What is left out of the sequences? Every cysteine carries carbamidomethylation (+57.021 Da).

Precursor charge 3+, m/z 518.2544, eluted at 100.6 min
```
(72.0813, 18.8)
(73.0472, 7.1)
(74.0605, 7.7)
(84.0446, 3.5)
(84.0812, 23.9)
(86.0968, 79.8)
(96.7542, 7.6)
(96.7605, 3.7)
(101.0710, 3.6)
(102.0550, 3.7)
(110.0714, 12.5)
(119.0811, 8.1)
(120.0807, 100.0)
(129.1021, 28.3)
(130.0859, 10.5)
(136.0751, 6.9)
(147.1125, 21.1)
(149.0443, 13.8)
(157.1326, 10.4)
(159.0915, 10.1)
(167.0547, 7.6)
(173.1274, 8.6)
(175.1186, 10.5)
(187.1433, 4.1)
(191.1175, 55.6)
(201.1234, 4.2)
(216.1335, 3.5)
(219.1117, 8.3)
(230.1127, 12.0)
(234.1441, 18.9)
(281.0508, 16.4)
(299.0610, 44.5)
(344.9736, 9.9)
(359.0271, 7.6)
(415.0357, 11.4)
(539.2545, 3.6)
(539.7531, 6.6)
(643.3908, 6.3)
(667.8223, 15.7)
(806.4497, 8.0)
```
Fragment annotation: 74.0605 = y1++; 84.0446 = imm. E-H2O; 84.0812 = imm. K-NH3; 86.0968 = imm. L/I; 102.0550 = imm. E; 120.0807 = imm. F; 129.1021 = y1-H2O; 130.0859 = y1-NH3; 147.1125 = y1; 191.1175 = a2; 201.1234 = y4-NH3++; 216.1335 = y2-H2O; 219.1117 = b2; 234.1441 = y2; 539.2545 = y10++; 667.8223 = y13++
Proposed peptides:
* AFGSIDEDKDGAISK (strong, 90%)
Mods: none
Molecular formula: C66H105N17O26
Error: -0.2 ppm
Matched intensity: 60%
Bond coverage: 4 of 14
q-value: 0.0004
Measured neutral mass: 1551.741 Da

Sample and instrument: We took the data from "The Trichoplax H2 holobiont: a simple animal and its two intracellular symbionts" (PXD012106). The sample was sourced from Trichoplax sp. H2. Experimental condition: material: whole animals. Cleaved with trypsin. Peptides were fragmented with HCD and the spectra were recorded on Q Exactive.